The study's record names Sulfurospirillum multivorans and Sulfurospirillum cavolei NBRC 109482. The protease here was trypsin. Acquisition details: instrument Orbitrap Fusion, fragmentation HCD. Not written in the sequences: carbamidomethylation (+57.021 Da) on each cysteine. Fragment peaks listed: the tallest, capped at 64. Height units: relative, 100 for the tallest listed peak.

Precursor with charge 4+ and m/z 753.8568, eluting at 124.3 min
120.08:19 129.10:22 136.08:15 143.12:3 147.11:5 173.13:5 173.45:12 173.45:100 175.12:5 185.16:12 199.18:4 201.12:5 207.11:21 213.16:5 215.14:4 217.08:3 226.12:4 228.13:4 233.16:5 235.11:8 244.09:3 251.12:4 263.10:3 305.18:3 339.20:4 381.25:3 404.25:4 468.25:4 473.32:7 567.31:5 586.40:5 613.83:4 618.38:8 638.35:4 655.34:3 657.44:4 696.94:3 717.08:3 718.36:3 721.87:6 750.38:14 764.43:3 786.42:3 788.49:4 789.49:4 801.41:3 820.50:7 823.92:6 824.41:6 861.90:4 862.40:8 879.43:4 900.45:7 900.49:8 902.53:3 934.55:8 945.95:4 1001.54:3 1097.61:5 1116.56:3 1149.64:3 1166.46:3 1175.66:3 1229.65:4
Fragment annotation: 175.12 [y1 +R]; 473.32 [y4 +GLK]; 586.40 [y5 +L]; 657.44 [y6 +A]; 820.50 [y7 +Y]; 934.55 [y8 +N]; 1097.61 [y9 +Y]; 613.83 [y10++ +E]; 721.87 [y12++ +TD]; 750.38 [y13++ +G]; 823.92 [y14++ +F]; 945.95 [y16++ +DE]; 235.11 [b2 +SF]; 879.43 [y15-H2O++]; 207.11 [a2]; 120.08 [F immonium]; 136.08 [Y immonium]; 824.41 [y14++ 13C]
Suggested sequence: SFSIKVEGNCDEFGTDEYNYALGLKR
Conf.: 99%
Modifications: only the fixed ones | Calculated mass: 3011.3971 Da | Error: +0.3 ppm | Explained intensity: 31% | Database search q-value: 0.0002 | Protein match: Peptidoglycan-associated lipoprotein (pal, A0AA86ALS5) | Observed mass: 3011.398 Da